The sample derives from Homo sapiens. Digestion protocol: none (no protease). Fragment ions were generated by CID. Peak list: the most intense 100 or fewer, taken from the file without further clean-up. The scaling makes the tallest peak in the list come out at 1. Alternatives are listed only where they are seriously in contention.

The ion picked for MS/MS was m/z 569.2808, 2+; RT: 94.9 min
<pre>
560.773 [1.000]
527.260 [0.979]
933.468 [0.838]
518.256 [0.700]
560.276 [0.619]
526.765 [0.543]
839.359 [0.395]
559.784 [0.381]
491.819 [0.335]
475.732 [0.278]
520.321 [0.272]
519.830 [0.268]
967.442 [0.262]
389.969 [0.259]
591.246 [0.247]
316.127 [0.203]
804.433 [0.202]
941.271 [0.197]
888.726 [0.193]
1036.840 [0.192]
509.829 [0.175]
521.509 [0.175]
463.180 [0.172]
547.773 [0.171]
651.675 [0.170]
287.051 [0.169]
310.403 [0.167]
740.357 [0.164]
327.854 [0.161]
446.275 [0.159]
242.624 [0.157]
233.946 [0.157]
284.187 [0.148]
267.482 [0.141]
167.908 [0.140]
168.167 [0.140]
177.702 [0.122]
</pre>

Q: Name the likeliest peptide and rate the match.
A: AVKFTQEEW (confidence 0.99)

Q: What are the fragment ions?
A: 316.127 y2-H2O+, 446.275 b4+, 463.180 y3+, 560.276 precursor-H2O++, 560.773 precursor-NH3++, 591.246 y4+, 804.433 b7+, 839.359 y6+, 933.468 b8+, 967.442 y7+

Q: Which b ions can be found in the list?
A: b4, b7 and b8.